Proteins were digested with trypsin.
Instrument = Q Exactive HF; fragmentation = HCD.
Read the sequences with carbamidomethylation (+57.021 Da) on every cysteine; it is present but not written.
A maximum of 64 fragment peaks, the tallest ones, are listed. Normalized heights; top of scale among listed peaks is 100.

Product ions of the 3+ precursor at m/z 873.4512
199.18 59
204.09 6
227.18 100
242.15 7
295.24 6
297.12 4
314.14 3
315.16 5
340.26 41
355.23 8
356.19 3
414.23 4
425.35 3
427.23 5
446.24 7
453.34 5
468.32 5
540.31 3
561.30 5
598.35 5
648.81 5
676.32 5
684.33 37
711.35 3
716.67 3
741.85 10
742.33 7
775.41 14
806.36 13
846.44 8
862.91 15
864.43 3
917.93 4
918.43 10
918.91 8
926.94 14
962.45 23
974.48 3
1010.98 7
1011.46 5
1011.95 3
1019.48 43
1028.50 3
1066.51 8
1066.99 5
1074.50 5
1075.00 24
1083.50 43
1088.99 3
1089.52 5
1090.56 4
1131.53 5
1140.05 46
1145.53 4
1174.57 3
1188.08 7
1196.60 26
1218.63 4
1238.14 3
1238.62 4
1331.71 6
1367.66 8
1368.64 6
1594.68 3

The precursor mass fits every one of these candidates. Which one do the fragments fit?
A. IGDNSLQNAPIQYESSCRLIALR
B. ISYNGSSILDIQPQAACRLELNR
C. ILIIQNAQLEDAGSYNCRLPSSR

C = ILIIQNAQLEDAGSYNCRLPSSR.

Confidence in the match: 0.99
Fragment ions: 199.18 a2; 227.18 b2; 242.15 IQ internal; 314.14 QNA internal; 340.26 b3; 355.23 IIQ internal; 356.19 IQN internal; 427.23 IQNA internal; 446.24 y4; 453.34 b4; 468.32 LIIQ internal; 648.81 y11++; 684.33 y12++; 741.85 y13++; 806.36 y14++; 862.91 y15++; 917.93 y16-H2O++; 918.43 y16-NH3++; 926.94 y16++; 962.45 y17++; 1010.98 y18-NH3++; 1019.48 y18++; 1074.50 y19-H2O++; 1075.00 y19-NH3++; 1083.50 y19++; 1131.53 y20-NH3++; 1140.05 y20++; 1188.08 y21-NH3++; 1196.60 y21++; 1367.66 y12; 1594.68 y14-NH3